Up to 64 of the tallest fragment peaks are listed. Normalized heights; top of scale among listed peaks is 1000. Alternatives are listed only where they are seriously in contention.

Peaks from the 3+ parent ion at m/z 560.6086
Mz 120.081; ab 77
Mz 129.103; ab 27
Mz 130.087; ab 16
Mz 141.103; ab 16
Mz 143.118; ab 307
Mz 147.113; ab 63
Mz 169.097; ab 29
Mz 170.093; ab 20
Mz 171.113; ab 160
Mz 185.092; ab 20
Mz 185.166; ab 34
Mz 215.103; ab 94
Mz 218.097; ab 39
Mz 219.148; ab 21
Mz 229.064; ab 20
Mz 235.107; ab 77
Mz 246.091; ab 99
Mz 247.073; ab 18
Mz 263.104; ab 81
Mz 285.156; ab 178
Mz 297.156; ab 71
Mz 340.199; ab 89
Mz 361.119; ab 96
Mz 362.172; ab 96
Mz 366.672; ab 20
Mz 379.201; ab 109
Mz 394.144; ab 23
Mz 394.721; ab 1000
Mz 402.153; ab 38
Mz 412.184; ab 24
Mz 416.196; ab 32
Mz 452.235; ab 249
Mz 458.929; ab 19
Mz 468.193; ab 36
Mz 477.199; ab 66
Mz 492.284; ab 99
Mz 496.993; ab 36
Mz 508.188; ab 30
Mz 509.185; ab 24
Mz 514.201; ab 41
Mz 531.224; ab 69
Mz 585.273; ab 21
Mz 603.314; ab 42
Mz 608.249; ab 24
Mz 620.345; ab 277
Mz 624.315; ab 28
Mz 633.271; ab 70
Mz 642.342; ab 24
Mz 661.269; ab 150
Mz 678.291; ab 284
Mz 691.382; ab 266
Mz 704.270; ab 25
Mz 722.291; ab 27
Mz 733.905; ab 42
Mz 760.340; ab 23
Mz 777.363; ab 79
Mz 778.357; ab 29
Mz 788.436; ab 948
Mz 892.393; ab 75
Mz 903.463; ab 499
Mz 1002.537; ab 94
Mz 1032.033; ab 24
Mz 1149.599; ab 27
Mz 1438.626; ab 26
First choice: GLNMDFVDPAQITMK, probability 99%
Source protein: Ribonucleoside-diphosphate reductase large subunit (RRM1, P23921); Location: 28-42; Measured neutral mass: 1678.804 Da
Marked peaks: 147.11 is y1 | 379.20 is y3 | 492.28 is y4 | 620.35 is y5 | 691.38 is y6 | 788.44 is y7 | 394.72 is y7²⁺ | 903.46 is y8 | 452.24 is y8²⁺ | 1002.54 is y9 | 1149.60 is y10 | 171.11 is b2 | 285.16 is b3 | 416.20 is b4 | 531.22 is b5 | 678.29 is b6 | 777.36 is b7 | 892.39 is b8 | 129.10 is y1-H2O | 130.09 is y1-NH3 | 362.17 is y3-NH3 | 603.31 is y5-NH3 | 514.20 is b5-NH3 | 661.27 is b6-NH3 | 760.34 is b7-NH3 | 143.12 is a2 | 141.10 is internal PA-CO | 169.10 is internal PA | 215.10 is internal VD | 218.10 is internal NM-CO | 235.11 is internal DF-CO | 246.09 is internal NM | 247.07 is internal MD | 263.10 is internal DF | 297.16 is internal PAQ | 361.12 is internal NMD | 394.14 is internal MDF | 412.18 is internal DPAQ | 477.20 is internal DFVD | 508.19 is internal NMDF | 120.08 is F immonium

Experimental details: Sample origin: Homo sapiens. MS2 fragmentation method: HCD.